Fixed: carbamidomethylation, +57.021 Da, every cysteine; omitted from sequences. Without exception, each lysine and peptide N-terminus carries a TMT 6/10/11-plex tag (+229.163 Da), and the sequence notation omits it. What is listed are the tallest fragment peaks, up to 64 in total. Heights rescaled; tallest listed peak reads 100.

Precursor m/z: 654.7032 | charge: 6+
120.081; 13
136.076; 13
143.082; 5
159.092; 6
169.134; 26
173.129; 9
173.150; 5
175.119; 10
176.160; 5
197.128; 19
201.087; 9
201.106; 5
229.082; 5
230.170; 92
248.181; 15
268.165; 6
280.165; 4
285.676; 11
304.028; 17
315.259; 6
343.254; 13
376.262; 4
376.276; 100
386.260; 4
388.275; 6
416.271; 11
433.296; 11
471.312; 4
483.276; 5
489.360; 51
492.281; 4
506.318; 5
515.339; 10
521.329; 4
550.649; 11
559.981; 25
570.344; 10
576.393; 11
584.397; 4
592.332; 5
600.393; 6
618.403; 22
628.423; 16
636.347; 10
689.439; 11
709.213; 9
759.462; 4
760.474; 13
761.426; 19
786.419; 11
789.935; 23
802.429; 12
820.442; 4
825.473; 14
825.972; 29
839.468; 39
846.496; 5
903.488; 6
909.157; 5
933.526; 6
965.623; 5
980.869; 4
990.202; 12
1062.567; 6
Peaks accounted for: 376.276 -> y1 | 489.360 -> y2 | 618.403 -> y3 | 689.439 -> y4 | 760.474 -> y5 | 416.271 -> b2 | 515.339 -> b3 | 628.423 -> b4 | 759.462 -> b5 | 846.496 -> b6 | 492.281 -> b7^2 | 761.426 -> b12^2 | 789.935 -> b13^2 | 839.468 -> b14^2 | 559.981 -> b14^3 | 592.332 -> b15^3 | 909.157 -> b21^3 | 600.393 -> y3-H2O | 483.276 -> b7-H2O^2 | 388.275 -> a2 | 143.082 -> int. AA | 169.134 -> int. VP-CO | 197.128 -> int. VP | 201.087 -> int. AE | 268.165 -> int. PVA | 521.329 -> int. KY | 570.344 -> int. PDK | 820.442 -> int. PDKYS | 933.526 -> int. PDKYSL | 136.076 -> imm Y | 230.170 -> tag ion
Possible sequences:
#1 SVVLMSHLGRPDGVPMPDKYSLEPVAAELK - 99%
Modifications: only the fixed ones
Molecular formula: C168[13C]12H295N40[15N]3O49S2
Calculated mass: 3922.1669 Da
Precursor mass error: +2.2 ppm
Intensity explained: 66%
Bond coverage: 16 of 29
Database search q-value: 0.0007
Protein: Phosphoglycerate kinase 1 (Pgk1, P09411)
Location: 57-86
Neutral mass: 3922.176 Da
Residues the ladder does not order: S1-V2, L8-D12, M16-S21, L22-V25

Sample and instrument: Organism(s): Mus musculus. Enzymatic digestion was performed using trypsin. Data were collected on Q Exactive HF.